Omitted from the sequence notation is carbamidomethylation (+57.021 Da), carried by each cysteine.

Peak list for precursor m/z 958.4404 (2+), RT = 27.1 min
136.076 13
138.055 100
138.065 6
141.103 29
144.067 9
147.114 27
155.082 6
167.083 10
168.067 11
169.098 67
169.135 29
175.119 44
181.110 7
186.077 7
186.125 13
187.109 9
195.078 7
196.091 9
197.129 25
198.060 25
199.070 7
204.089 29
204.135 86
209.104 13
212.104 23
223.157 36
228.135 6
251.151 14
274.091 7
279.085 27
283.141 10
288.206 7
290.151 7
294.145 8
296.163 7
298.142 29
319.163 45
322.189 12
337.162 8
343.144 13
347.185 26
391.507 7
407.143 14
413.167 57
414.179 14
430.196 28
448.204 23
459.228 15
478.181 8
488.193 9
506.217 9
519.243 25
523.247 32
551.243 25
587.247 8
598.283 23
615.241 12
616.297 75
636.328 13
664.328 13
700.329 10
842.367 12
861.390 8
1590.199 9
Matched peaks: y1 at 147.11, y2-H2O at 186.13, y2-NH3 at 187.11, y2 at 204.14, b2 at 279.09, internal PAE at 298.14, y3 at 319.16, internal AHI at 322.19, internal QAH at 337.16, b3-CH4SO at 343.14, b3 at 407.14, internal DPAE at 413.17, b4-CH4SO at 414.18, y4-H2O at 430.20, y4 at 448.20, internal PVFD at 459.23, b4 at 478.18, y5 at 519.24, b5-CH4SO at 551.24, a5 at 587.25, y6-H2O at 598.28, b5 at 615.24, y6 at 616.30, b6-CH4SO at 664.33, b7 at 842.37
ID: M[Oxidation]MQAHINPVFDPAEDGK
Probability: 90%
Alternatives: MM[Oxidation]QAHINPVFDPAEDGK (prob. 10%)
Same sequence; the site is what is uncertain.
Bond coverage: 11 of 16
From protein: Solute carrier family 12 member 3 (SLC12A3, P55017)
Residues: 785-801
Taxon: Homo sapiens
Observed mass: 1914.866 Da
Order taken from the database: M1-M2, I6-N7, P8-D11

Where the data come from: The biological source of the sample is Homo sapiens. Sample conditions: material: urinary exosomes. Digestion: trypsin. The spectra were recorded with HCD fragmentation.